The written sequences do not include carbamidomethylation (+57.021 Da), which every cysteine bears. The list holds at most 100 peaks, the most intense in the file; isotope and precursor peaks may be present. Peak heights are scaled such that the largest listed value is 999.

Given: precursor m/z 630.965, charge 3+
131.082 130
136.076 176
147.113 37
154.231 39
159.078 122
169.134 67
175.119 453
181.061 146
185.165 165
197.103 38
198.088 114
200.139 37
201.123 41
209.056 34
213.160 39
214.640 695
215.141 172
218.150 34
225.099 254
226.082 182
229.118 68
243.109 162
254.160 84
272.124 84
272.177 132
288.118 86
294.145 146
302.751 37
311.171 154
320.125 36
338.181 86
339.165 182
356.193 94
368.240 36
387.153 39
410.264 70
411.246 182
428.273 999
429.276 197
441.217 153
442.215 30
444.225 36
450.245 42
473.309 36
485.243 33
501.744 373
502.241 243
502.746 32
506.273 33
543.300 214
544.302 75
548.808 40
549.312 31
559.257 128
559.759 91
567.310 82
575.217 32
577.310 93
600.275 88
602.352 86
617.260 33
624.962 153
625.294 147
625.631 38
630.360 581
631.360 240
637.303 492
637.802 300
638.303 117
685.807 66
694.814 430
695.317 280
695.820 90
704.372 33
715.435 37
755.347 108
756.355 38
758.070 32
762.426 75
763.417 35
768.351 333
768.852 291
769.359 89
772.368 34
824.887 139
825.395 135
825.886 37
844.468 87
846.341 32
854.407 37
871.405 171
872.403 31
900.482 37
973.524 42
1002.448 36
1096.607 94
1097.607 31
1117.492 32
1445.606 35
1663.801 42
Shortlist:
  QNLFDGVDMVNDDPRR (99%)
PTMs: none
Elemental formula: C78H123N25O28S
Theoretical neutral mass: 1889.8690 Da
Identified fragments:
175.119,y1
214.640,y3²⁺
215.141,y3²⁺ iso1
225.099,b2-H2O
226.082,b2-NH3
243.109,b2
254.160,internal PR
272.124,internal DGV
320.125,internal FDG
338.181,b3-H2O
339.165,b3-NH3
356.193,b3
387.153,internal DGVD
410.264,y3-H2O
411.246,y3-NH3
428.273,y3
429.276,y3 iso1
501.744,y8²⁺
502.241,y8²⁺ iso1
502.746,y8²⁺ iso2
543.300,y4
544.302,y4 iso1
559.257,y9²⁺
559.759,y9²⁺ iso1
600.275,b5-H2O
624.962,precursor-H2O³⁺
625.294,precursor-H2O³⁺ iso1
625.631,precursor-H2O³⁺ iso2
637.303,y11²⁺
637.802,y11²⁺ iso1
638.303,y11²⁺ iso2
685.807,y12-H2O²⁺
694.814,y12²⁺
695.317,y12²⁺ iso1
695.820,y12²⁺ iso2
755.347,y6-NH3
756.355,y6-NH3 iso1
768.351,y13²⁺
768.852,y13²⁺ iso1
769.359,y13²⁺ iso2
772.368,y6
824.887,y14²⁺
825.395,y14²⁺ iso1
854.407,y7-NH3
1445.606,b13-H2O

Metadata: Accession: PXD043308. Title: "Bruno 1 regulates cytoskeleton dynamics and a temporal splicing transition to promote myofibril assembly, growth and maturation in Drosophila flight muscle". This sample is of Drosophila melanogaster origin. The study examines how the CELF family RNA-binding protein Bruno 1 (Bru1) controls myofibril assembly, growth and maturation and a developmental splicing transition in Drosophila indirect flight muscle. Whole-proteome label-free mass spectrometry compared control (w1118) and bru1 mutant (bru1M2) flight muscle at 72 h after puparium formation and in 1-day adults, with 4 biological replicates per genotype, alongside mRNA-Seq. The sample: material: flight muscle. Digestion enzyme: trypsin. The mass spectrometer used was Q Exactive HF, with HCD as the fragmentation method.